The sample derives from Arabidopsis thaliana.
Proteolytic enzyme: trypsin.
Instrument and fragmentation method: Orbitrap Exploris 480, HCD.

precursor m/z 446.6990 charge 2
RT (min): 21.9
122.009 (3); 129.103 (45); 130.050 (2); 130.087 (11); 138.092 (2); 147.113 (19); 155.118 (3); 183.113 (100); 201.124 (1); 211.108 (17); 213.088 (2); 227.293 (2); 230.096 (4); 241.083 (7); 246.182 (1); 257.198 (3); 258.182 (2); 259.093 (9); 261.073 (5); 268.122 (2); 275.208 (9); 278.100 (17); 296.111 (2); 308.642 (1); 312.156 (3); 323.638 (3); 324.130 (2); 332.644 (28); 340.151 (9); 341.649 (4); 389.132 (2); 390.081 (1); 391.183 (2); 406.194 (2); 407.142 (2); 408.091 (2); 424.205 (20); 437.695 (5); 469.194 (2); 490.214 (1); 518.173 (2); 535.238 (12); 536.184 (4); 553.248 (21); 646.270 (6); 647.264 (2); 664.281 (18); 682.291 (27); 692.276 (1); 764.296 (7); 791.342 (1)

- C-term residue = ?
  That is lysine (K).

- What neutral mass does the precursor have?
  891.383 Da. Working: subtract the proton mass 1.00728 from the m/z, then multiply by 2.

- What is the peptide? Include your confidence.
  (-18.01)-EVEEC(+45.99)KK
Confidence in the match: 90%
Competing matches: none close

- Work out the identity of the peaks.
  147.113 = y1, 275.208 = y2, 424.205 = y3, 553.248 = y4, 682.291 = y5, 341.649 = y5²⁺, 391.183 = y6²⁺, 211.108 = b2, 340.151 = b3, 469.194 = b4, 129.103 = y1-H2O, 130.087 = y1-NH3, 257.198 = y2-H2O, 258.182 = y2-NH3, 406.194 = y3-H2O, 535.238 = y4-H2O, 268.122 = y4-H2O²⁺, 664.281 = y5-H2O, 332.644 = y5-H2O²⁺, 183.113 = a2, 312.156 = a3, 437.695 = precursor-H2O²⁺, 241.083 = int. EE-H2O, 259.093 = int. EE, 278.100 = int. C(+45.99)K, 389.132 = int. EC(+45.99)K-H2O, 390.081 = int. EEC(+45.99)-H2O, 407.142 = int. EC(+45.99)K, 408.091 = int. EEC(+45.99), 536.184 = int. EEC(+45.99)K

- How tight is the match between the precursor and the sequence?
  The computed m/z is 446.6988; the error is therefore +0.5 ppm.

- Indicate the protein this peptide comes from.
  Ribulose bisphosphate carboxylase small subunit 2B, chloroplastic (RBCS-2B, P10797), residues 141 to 147 (not unique: other genes encoding it, 5).

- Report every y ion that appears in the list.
  y1, y2, y3, y4, y5 and y6.